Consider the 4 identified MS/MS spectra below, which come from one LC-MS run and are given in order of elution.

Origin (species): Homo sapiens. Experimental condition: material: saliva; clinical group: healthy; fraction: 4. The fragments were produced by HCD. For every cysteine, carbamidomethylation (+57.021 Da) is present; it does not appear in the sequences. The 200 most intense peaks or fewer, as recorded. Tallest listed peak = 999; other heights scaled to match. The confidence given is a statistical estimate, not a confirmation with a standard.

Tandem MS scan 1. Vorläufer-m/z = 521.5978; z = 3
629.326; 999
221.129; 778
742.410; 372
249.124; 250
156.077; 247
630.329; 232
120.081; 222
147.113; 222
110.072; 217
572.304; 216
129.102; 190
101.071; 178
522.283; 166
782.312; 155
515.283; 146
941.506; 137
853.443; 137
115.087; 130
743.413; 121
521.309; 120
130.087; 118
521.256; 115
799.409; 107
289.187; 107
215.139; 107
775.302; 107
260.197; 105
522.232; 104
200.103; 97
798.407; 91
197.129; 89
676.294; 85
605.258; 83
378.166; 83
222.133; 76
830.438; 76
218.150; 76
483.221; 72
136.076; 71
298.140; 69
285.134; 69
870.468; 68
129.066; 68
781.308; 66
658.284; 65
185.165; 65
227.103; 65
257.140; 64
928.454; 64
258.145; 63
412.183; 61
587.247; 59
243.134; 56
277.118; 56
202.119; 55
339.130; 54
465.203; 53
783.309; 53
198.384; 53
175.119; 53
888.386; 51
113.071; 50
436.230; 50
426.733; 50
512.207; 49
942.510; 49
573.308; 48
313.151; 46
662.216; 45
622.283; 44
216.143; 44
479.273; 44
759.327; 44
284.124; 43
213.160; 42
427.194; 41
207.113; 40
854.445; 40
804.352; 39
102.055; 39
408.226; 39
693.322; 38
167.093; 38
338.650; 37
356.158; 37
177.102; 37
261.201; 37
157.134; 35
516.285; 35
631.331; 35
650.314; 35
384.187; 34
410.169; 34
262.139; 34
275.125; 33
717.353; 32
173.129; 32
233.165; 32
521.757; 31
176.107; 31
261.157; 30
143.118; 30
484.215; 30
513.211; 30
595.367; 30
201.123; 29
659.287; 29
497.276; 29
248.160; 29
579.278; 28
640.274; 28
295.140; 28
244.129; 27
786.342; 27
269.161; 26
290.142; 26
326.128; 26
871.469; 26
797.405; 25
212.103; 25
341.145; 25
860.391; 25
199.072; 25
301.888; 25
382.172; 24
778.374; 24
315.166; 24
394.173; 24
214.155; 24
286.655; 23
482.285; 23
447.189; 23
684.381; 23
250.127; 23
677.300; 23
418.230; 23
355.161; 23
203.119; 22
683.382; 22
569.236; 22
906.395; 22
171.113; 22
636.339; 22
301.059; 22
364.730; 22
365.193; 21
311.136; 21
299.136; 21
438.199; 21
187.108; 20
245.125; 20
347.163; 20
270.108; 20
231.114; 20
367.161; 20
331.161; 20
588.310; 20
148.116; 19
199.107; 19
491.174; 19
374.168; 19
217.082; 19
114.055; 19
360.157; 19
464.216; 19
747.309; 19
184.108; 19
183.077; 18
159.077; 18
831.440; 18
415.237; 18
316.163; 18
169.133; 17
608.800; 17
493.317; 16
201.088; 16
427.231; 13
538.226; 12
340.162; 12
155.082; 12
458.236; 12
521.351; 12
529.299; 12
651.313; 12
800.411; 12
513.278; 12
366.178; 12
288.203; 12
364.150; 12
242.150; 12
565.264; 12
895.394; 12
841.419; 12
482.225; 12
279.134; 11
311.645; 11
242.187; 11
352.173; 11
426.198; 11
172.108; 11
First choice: TFESR[Deamidated]AQLGGPEAAK 0.99
Mods: citrullination on R5
Molecular formula: C67H107N19O24
Intensity explained: 54%
Cleavages seen: 13 of 14
Precursor neutral mass: 1561.772 Da
Explained peaks: 147.11 -> y1, 218.15 -> y2, 289.19 -> y3, 418.23 -> y4, 515.28 -> y5, 572.30 -> y6, 286.66 -> y6²⁺, 629.33 -> y7, 315.17 -> y7²⁺, 742.41 -> y8, 870.47 -> y9, 941.51 -> y10, 249.12 -> b2, 378.17 -> b3, 465.20 -> b4, 622.28 -> b5, 311.65 -> b5²⁺, 693.32 -> b6, 347.16 -> b6²⁺, 129.10 -> y1-H2O, 130.09 -> y1-NH3, 201.12 -> y2-NH3, 497.28 -> y5-H2O, 853.44 -> y9-NH3, 426.73 -> y9-H2O²⁺, 231.11 -> b2-H2O, 360.16 -> b3-H2O, 447.19 -> b4-H2O, 605.26 -> b5-NH3, 676.29 -> b6-NH3, 338.65 -> b6-NH3²⁺, 804.35 -> b7-NH3, 221.13 -> a2, 143.12 -> internal LG-CO, 155.08 -> internal GP, 171.11 -> internal LG, 172.11 -> internal AQ-CO, 183.08 -> internal EA-H2O, 199.07 -> internal ES-H2O, 199.11 -> internal PE-CO, 200.10 -> internal AQ, 201.09 -> internal EA, 212.10 -> internal GGP, 214.16 -> internal QL-CO, 217.08 -> internal ES, 227.10 -> internal PE, 242.15 -> internal QL, 245.13 -> internal SR[Deamidated], 277.12 -> internal FE, 284.12 -> internal GPE, 298.14 -> internal PEA, 316.16 -> internal SR[Deamidated]A, 341.15 -> internal GGPE, 355.16 -> internal GPEA, 356.16 -> internal ESR[Deamidated]-H2O, 364.15 -> internal FES, 374.17 -> internal ESR[Deamidated], 101.07 -> imm. Q, 102.06 -> imm. E, 120.08 -> imm. F, 148.12 -> y1 13C, 222.13 -> a2 13C, 250.13 -> b2 13C, 427.23 -> y9-H2O²⁺ 13C, 516.29 -> y5 13C, 573.31 -> y6 13C, 630.33 -> y7 13C, 631.33 -> y7 13C2, 677.30 -> b6-NH3 13C, 743.41 -> y8 13C, 854.45 -> y9-NH3 13C, 871.47 -> y9 13C, 942.51 -> y10 13C

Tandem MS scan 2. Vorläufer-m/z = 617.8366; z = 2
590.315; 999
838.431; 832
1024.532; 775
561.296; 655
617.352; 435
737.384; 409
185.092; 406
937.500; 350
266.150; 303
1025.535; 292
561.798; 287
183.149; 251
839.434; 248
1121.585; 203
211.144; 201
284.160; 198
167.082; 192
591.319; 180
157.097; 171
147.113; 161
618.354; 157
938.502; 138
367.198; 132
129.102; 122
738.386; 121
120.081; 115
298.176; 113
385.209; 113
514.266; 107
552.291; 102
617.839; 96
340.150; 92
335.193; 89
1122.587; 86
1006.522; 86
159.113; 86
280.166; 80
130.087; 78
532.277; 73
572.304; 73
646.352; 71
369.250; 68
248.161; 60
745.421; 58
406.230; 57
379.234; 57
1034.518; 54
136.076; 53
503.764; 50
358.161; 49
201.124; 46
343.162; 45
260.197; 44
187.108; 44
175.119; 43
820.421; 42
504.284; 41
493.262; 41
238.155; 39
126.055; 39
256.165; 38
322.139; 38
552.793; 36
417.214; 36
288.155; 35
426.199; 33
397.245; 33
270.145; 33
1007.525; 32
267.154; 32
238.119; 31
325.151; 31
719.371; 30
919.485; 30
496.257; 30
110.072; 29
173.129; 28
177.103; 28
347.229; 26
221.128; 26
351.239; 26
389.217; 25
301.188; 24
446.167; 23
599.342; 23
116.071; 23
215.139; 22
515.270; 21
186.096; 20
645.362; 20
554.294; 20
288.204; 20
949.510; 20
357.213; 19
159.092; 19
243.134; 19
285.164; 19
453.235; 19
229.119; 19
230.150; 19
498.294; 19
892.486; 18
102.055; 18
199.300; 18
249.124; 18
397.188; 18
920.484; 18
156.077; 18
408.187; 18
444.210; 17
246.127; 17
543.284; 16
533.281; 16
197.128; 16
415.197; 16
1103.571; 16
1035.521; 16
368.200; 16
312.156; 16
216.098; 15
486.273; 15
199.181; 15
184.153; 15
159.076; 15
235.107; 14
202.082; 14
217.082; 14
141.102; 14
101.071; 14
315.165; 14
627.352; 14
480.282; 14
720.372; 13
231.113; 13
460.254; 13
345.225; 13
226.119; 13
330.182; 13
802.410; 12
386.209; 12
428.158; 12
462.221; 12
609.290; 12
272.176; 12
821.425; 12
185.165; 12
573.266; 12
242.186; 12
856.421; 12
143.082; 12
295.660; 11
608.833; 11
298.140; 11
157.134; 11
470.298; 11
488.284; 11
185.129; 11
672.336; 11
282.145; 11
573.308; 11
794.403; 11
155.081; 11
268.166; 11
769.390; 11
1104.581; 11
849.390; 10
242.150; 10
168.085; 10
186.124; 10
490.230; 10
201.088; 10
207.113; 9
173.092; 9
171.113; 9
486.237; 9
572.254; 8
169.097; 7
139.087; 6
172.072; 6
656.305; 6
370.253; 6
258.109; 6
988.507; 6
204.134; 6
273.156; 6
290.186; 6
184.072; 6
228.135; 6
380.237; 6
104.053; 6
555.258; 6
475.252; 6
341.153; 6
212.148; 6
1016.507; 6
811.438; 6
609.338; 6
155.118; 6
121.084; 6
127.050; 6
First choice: IPSVTFPSASTK 0.99
Mods: none
Molecular formula: C56H91N13O18
Intensity explained: 77%
Cleavages seen: 11 of 11
Precursor neutral mass: 1233.659 Da
Explained peaks: 147.11 -> y1, 248.16 -> y2, 335.19 -> y3, 406.23 -> y4, 493.26 -> y5, 590.32 -> y6, 295.66 -> y6²⁺, 737.38 -> y7, 838.43 -> y8, 937.50 -> y9, 1024.53 -> y10, 1121.59 -> y11, 561.30 -> y11²⁺, 211.14 -> b2, 298.18 -> b3, 397.25 -> b4, 498.29 -> b5, 645.36 -> b6, 129.10 -> y1-H2O, 130.09 -> y1-NH3, 230.15 -> y2-H2O, 475.25 -> y5-H2O, 572.30 -> y6-H2O, 719.37 -> y7-H2O, 820.42 -> y8-H2O, 919.49 -> y9-H2O, 1006.52 -> y10-H2O, 503.76 -> y10-H2O²⁺, 1103.57 -> y11-H2O, 552.29 -> y11-H2O²⁺, 280.17 -> b3-H2O, 379.23 -> b4-H2O, 480.28 -> b5-H2O, 627.35 -> b6-H2O, 811.44 -> b8-H2O, 183.15 -> a2, 369.25 -> a4, 470.30 -> a5, 608.83 -> precursor-H2O²⁺, 617.84 -> precursor²⁺, 157.10 -> internal PS-CO, 159.08 -> internal SA, 159.11 -> internal SV-CO, 167.08 -> internal PS-H2O, 169.10 -> internal SV-H2O, 173.13 -> internal VT-CO, 185.09 -> internal PS, 187.11 -> internal SV, 201.12 -> internal VT, 221.13 -> internal TF-CO, 231.11 -> internal TF-H2O, 249.12 -> internal TF, 266.15 -> internal PSV-H2O, 270.15 -> internal SVT-H2O, 284.16 -> internal PSV, 288.16 -> internal SVT, 343.16 -> internal PSAS, 385.21 -> internal PSVT, 444.21 -> internal PSAST, 532.28 -> internal PSVTF, 120.08 -> imm. F, 121.08 -> imm. F 13C, 168.09 -> internal PS-H2O 13C, 184.15 -> a2 13C, 186.10 -> internal PS 13C, 212.15 -> b2 13C, 267.15 -> internal PSV-H2O 13C, 285.16 -> internal PSV 13C, 370.25 -> a4 13C, 380.24 -> b4-H2O 13C, 386.21 -> internal PSVT 13C, 533.28 -> internal PSVTF 13C, 552.79 -> y11-H2O²⁺ 13C, 561.80 -> y11²⁺ 13C, 573.31 -> y6-H2O 13C, 591.32 -> y6 13C, 609.34 -> precursor-H2O²⁺ 13C, 720.37 -> y7-H2O 13C, 738.39 -> y7 13C, 821.43 -> y8-H2O 13C, 839.43 -> y8 13C, 920.48 -> y9-H2O 13C, 938.50 -> y9 13C, 1007.53 -> y10-H2O 13C, 1025.54 -> y10 13C, 1104.58 -> y11-H2O 13C, 1122.59 -> y11 13C

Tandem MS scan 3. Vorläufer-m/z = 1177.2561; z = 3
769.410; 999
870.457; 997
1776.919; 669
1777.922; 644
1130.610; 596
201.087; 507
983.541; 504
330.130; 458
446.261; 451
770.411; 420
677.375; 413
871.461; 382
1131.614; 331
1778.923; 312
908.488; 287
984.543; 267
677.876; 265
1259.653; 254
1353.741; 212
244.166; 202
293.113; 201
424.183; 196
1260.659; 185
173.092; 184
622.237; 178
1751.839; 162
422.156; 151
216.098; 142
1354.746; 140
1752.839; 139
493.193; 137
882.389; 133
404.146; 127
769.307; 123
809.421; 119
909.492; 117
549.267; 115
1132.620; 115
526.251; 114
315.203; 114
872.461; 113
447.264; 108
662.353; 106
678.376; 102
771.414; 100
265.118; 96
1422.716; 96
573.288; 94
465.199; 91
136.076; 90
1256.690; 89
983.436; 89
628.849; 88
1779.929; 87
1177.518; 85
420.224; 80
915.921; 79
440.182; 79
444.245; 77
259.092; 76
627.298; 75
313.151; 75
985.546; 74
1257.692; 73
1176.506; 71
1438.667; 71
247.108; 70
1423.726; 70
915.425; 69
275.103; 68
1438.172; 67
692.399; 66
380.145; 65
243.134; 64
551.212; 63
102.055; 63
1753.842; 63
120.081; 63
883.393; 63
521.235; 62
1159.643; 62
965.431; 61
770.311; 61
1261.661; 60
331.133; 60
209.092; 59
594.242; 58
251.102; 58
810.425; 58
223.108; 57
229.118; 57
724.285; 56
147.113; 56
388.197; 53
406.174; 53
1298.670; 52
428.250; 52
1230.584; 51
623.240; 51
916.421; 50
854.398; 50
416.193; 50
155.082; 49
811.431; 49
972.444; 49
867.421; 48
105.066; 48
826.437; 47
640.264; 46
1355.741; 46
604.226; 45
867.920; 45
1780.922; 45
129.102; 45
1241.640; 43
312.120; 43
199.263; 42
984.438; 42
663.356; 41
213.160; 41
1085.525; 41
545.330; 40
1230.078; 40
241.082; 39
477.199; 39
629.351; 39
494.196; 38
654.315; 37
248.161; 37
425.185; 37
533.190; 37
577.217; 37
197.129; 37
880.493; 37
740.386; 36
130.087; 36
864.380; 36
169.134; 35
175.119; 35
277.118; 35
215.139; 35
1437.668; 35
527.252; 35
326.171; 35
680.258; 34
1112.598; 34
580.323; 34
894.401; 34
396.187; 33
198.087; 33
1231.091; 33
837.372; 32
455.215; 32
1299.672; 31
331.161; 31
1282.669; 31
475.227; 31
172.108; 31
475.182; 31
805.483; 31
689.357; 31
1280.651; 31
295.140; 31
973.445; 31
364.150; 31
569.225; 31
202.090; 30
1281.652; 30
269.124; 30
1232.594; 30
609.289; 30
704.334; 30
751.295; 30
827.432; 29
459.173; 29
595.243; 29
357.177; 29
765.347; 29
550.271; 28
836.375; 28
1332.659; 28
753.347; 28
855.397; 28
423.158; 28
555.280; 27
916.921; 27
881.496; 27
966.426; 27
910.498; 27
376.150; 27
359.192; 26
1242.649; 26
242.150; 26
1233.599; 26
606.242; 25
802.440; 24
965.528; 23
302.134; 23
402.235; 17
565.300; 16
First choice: VKVDKATFM[Oxidation]VGSYGPRPEEYEFLTPVEEAPK 0.90
Mods: oxidation on M9
Molecular formula: C161H245N37O50S
Intensity explained: 39%
Cleavages seen: 11 of 30
Precursor neutral mass: 3528.746 Da
Explained peaks: 147.11 -> y1, 244.17 -> y2, 315.20 -> y3, 444.25 -> y4, 573.29 -> y5, 769.41 -> y7, 870.46 -> y8, 983.54 -> y9, 1130.61 -> y10, 1259.65 -> y11, 1422.72 -> y12, 129.10 -> y1-H2O, 130.09 -> y1-NH3, 555.28 -> y5-H2O, 965.53 -> y9-H2O, 1112.60 -> y10-H2O, 1241.64 -> y11-H2O, 312.12 -> internal EEA-H2O, 326.17 -> internal PVE, 330.13 -> internal EEA, 404.15 -> internal EEY-H2O, 422.16 -> internal EEY, 440.18 -> internal YEF, 455.22 -> internal PVEE, 526.25 -> internal PVEEA, 569.23 -> internal EYEF, 102.06 -> imm. E, 120.08 -> imm. F, 136.08 -> imm. Y, 331.13 -> internal EEA 13C, 423.16 -> internal EEY 13C, 527.25 -> internal PVEEA 13C, 770.41 -> y7 13C, 771.41 -> y7 13C2, 871.46 -> y8 13C, 872.46 -> y8 13C2, 984.54 -> y9 13C, 985.55 -> y9 13C2, 1131.61 -> y10 13C, 1132.62 -> y10 13C2, 1242.65 -> y11-H2O 13C, 1260.66 -> y11 13C, 1261.66 -> y11 13C2, 1423.73 -> y12 13C

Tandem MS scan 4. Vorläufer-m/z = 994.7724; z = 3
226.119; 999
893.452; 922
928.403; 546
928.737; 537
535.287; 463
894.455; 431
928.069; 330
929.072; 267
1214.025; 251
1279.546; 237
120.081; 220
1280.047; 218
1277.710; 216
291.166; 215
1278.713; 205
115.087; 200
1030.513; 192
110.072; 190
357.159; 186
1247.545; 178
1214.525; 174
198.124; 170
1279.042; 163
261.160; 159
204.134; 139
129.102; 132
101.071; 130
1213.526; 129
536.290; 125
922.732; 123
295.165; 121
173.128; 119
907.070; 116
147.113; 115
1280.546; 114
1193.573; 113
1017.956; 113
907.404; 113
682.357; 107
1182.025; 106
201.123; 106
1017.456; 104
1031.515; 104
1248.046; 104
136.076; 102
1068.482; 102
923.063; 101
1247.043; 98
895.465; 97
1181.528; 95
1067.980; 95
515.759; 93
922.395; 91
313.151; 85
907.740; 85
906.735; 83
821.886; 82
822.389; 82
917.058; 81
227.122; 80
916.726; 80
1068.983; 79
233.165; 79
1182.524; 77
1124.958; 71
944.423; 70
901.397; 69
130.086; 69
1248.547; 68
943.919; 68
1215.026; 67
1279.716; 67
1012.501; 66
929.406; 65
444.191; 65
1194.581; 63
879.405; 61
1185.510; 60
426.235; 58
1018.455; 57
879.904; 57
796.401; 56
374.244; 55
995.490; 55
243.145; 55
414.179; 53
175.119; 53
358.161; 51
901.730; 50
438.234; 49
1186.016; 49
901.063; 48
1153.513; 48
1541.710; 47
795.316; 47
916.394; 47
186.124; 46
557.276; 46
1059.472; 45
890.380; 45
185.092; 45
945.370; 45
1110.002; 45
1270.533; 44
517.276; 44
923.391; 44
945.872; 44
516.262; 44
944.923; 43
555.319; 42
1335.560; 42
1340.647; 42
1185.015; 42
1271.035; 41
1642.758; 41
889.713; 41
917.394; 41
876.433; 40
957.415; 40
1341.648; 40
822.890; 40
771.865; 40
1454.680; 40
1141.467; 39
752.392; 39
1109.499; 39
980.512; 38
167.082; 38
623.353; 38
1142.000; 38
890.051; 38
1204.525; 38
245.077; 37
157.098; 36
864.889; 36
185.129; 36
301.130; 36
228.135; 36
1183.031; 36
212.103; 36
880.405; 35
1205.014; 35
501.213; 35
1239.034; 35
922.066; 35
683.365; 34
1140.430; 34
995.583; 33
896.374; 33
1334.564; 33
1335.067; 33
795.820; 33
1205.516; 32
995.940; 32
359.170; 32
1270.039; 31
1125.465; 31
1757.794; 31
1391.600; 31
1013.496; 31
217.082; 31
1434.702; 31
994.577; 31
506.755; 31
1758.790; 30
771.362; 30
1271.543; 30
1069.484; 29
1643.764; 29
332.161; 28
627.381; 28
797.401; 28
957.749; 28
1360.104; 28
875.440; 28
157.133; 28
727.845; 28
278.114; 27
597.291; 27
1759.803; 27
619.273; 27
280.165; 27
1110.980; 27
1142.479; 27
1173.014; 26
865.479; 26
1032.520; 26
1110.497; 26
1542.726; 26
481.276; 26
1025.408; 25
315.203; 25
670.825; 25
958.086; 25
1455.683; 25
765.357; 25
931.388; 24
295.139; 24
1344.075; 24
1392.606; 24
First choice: ISPQMGSM[Oxidation]TFEDTSNFYHPNFPFSGK 0.99
Mods: oxidation on M8
Molecular formula: C134H188N32O42S2
Intensity explained: 68%
Cleavages seen: 22 of 25
Precursor neutral mass: 2981.295 Da
Explained peaks: 147.11 -> y1, 204.13 -> y2, 291.17 -> y3, 438.23 -> y4, 535.29 -> y5, 682.36 -> y6, 796.40 -> y7, 893.45 -> y8, 1030.51 -> y9, 515.76 -> y9²⁺, 1193.57 -> y10, 597.29 -> y10²⁺, 1340.65 -> y11, 670.83 -> y11²⁺, 1454.68 -> y12, 727.85 -> y12²⁺, 1541.71 -> y13, 771.36 -> y13²⁺, 1642.76 -> y14, 821.89 -> y14²⁺, 1757.79 -> y15, 879.41 -> y15²⁺, 943.92 -> y16²⁺, 1017.46 -> y17²⁺, 1067.98 -> y18²⁺, 1185.02 -> y20²⁺, 1213.53 -> y21²⁺, 1391.60 -> y24²⁺, 928.07 -> y24³⁺, 201.12 -> b2, 426.24 -> b4, 557.28 -> b5, 129.10 -> y1-H2O, 130.09 -> y1-NH3, 186.12 -> y2-H2O, 517.28 -> y5-H2O, 875.44 -> y8-H2O, 876.43 -> y8-NH3, 1012.50 -> y9-H2O, 506.76 -> y9-H2O²⁺, 1059.47 -> y18-NH3²⁺, 1181.53 -> y21-CH4SO²⁺, 1204.53 -> y21-H2O²⁺, 1270.04 -> y22-H2O²⁺, 1334.56 -> y23-NH3²⁺, 280.17 -> b3-H2O, 173.13 -> a2, 157.10 -> internal SP-CO, 167.08 -> internal SP-H2O, 185.09 -> internal SP, 198.12 -> internal PQ-CO, 212.10 -> internal PN, 217.08 -> internal DT, 226.12 -> internal PQ, 245.08 -> internal ED, 295.14 -> internal SPQ-H2O, 301.13 -> internal YH, 313.15 -> internal SPQ, 332.16 -> internal PFS, 357.16 -> internal PQM, 359.17 -> internal PNF, 414.18 -> internal PQMG, 444.19 -> internal SPQM, 501.21 -> internal PQMGS, 101.07 -> imm. Q, 110.07 -> imm. H, 120.08 -> imm. F, 136.08 -> imm. Y, 227.12 -> internal PQ 13C, 358.16 -> internal PQM 13C, 516.26 -> y9²⁺ 13C, 536.29 -> y5 13C, 683.37 -> y6 13C, 771.87 -> y13²⁺ 13C, 797.40 -> y7 13C, 822.39 -> y14²⁺ 13C, 822.89 -> y14²⁺ 13C2, 879.90 -> y15²⁺ 13C, 880.41 -> y15²⁺ 13C2, 894.46 -> y8 13C, 895.47 -> y8 13C2, 928.40 -> y24³⁺ 13C, 928.74 -> y24³⁺ 13C2, 929.07 -> y24³⁺ 13C3, 944.42 -> y16²⁺ 13C, 944.92 -> y16²⁺ 13C2, 1017.96 -> y17²⁺ 13C, 1018.46 -> y17²⁺ 13C2, 1031.52 -> y9 13C, 1032.52 -> y9 13C2, 1068.48 -> y18²⁺ 13C, 1068.98 -> y18²⁺ 13C2, 1069.48 -> y18²⁺ 13C3, 1182.03 -> y21-CH4SO²⁺ 13C, 1182.52 -> y21-CH4SO²⁺ 13C2, 1183.03 -> y21-CH4SO²⁺ 13C3, 1185.51 -> y20²⁺ 13C, 1186.02 -> y20²⁺ 13C2, 1194.58 -> y10 13C, 1214.03 -> y21²⁺ 13C, 1214.53 -> y21²⁺ 13C2, 1215.03 -> y21²⁺ 13C3, 1270.53 -> y22-H2O²⁺ 13C, 1271.04 -> y22-H2O²⁺ 13C2, 1271.54 -> y22-H2O²⁺ 13C3, 1335.07 -> y23-NH3²⁺ 13C, 1335.56 -> y23-NH3²⁺ 13C2, 1341.65 -> y11 13C, 1455.68 -> y12 13C, 1542.73 -> y13 13C, 1643.76 -> y14 13C, 1758.79 -> y15 13C, 1759.80 -> y15 13C2